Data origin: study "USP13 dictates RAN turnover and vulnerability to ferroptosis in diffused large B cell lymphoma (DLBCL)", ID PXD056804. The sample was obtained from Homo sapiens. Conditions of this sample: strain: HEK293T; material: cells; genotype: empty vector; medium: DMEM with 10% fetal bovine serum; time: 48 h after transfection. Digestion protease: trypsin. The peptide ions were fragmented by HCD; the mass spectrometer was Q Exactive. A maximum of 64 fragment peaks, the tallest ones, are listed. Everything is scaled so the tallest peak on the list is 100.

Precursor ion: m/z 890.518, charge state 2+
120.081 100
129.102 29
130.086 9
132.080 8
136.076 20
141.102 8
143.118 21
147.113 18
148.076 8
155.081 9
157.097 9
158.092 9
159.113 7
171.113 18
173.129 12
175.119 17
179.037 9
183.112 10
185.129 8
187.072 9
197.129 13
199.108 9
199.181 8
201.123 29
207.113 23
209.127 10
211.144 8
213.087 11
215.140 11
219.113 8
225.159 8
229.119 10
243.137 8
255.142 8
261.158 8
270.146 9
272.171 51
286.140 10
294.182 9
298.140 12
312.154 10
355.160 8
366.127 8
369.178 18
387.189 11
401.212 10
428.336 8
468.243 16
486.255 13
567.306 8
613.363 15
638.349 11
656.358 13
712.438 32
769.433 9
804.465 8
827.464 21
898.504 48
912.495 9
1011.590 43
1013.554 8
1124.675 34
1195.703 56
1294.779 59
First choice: GLDTVVALLADVVLQ[+0.9840]PR (0.99)
Theoretical neutral mass: 1779.0142 Da | Intensity explained: 60% | Bond coverage: 14 of 16 | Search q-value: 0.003
Fragment matches:
120.081 100 unassigned
129.102 29 unassigned
130.086 9 unassigned
132.080 8 unassigned
136.076 20 unassigned
141.102 8 unassigned
143.118 21 a2
147.113 18 unassigned
148.076 8 unassigned
155.081 9 unassigned
157.097 9 unassigned
158.092 9 y1-17
159.113 7 unassigned
171.113 18 b2
173.129 12 internal TV-28
175.119 17 y1
179.037 9 unassigned
183.112 10 internal TV-18
185.129 8 internal AL
187.072 9 internal AD
197.129 13 unassigned
199.108 9 unassigned
199.181 8 unassigned
201.123 29 internal TV
207.113 23 unassigned
209.127 10 unassigned
211.144 8 unassigned
213.087 11 unassigned
215.140 11 internal LQ[+0.9840]-28
219.113 8 unassigned
225.159 8 unassigned
229.119 10 internal LD
243.137 8 internal LQ[+0.9840]
255.142 8 y2-17
261.158 8 unassigned
270.146 9 unassigned
272.171 51 y2
286.140 10 b3
294.182 9 unassigned
298.140 12 unassigned
312.154 10 unassigned
355.160 8 unassigned
366.127 8 unassigned
369.178 18 b4-18
387.189 11 b4
401.212 10 y3
428.336 8 unassigned
468.243 16 b5-18
486.255 13 b5
567.306 8 b6-18
613.363 15 y5
638.349 11 b7-18
656.358 13 b7
712.438 32 y6
769.433 9 b8
804.465 8 unassigned
827.464 21 y7
898.504 48 y8
912.495 9 unassigned
1011.590 43 y9
1013.554 8 unassigned
1124.675 34 y10
1195.703 56 y11
1294.779 59 y12